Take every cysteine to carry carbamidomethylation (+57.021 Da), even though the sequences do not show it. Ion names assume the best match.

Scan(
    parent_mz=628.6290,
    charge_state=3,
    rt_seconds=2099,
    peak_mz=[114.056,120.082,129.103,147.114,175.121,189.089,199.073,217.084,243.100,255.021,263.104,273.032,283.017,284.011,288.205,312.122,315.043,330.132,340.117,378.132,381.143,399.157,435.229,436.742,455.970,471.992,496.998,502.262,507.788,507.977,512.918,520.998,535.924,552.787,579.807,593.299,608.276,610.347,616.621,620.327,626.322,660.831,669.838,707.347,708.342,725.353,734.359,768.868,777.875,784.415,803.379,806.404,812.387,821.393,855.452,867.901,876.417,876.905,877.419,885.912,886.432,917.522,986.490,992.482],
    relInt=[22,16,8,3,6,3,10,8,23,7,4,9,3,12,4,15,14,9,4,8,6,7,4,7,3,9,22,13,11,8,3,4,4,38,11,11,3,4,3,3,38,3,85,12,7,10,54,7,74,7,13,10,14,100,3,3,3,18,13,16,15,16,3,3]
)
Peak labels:
| m/z | ion |
|---|---|
| 114.056 | b1 |
| 120.082 | immonium F |
| 175.121 | y1 |
| 189.089 | ES-CO internal |
| 199.073 | ES-H2O internal |
| 217.084 | ES internal |
| 243.100 | b2 |
| 312.122 | b3-H2O |
| 330.132 | b3 |
| 399.157 | b4-H2O |
| 436.742 | y8²⁺ |
| 502.262 | y9²⁺ |
| 552.787 | y10²⁺ |
| 610.347 | y5-NH3 |
| 626.322 | y11²⁺ |
| 660.831 | y12-H2O²⁺ |
| 669.838 | y12²⁺ |
| 725.353 | y13-H2O²⁺ |
| 734.359 | y13²⁺ |
| 768.868 | y14-H2O²⁺ |
| 777.875 | y14²⁺ |
| 784.415 | y7-NH3 |
| 812.387 | y15-H2O²⁺ |
| 821.393 | y15²⁺ |
| 855.452 | y8-NH3 |
| 876.905 | y16-H2O²⁺ |
| 885.912 | y16²⁺ |
| 986.490 | y9-NH3 |
Leading candidate: (ac)-AESSESFTMASSPAQRR, probability 99%
Monoisotopic mass: 1882.8479 Da | Protein: DNA replication licensing factor MCM2 (MCM2, P49736) | Protein positions: 2-18 | Precursor neutral mass: 1882.865 Da

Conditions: Sample origin: Homo sapiens. The proteins had been digested by trypsin. Spectra were acquired by HCD fragmentation.